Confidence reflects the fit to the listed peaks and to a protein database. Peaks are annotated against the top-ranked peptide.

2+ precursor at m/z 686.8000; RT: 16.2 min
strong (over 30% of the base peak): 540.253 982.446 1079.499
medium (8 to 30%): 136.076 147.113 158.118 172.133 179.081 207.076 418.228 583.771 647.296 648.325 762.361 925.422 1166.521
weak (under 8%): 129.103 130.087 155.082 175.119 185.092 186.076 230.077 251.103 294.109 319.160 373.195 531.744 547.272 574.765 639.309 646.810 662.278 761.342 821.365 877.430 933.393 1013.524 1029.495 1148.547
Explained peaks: y10++ at 540.253, y10 at 1079.499, y9 at 982.446, a1 at 179.081, b1 at 207.076, immonium Y at 136.076, y7 at 762.361, y8 at 925.422, y11++ at 583.771, y4 at 418.228, y6 at 648.325, y1 at 147.113, y11 at 1166.521, y3 at 319.160, internal PG at 155.082, y1-H2O at 129.103, y5 at 547.272, y11-H2O++ at 574.765, internal PGYNTE at 662.278, y10-NH3++ at 531.744, b2 at 294.109, y1-NH3 at 130.087, internal SP at 185.092
First choice: (carb)-YSPGYNTEVGDK
Assignment confidence: 99%
Modified residues: carbamylation on the N-terminus | Molecular formula: C59H85N15O23 | Calculated mass: 1371.5943 Da | Mass error: -6.4 ppm | Species: Homo sapiens | Order not shown by the fragments: G10-D11

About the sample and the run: The sample under study is from Homo sapiens. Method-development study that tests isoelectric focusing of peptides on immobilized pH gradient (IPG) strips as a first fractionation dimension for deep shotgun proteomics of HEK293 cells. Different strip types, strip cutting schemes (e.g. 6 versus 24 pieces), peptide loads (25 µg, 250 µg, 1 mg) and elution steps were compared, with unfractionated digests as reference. Sample details: run type: fraction series; strain: HEK293; material: cells; fraction: 03. Protease used: trypsin. Peptides were fragmented with HCD.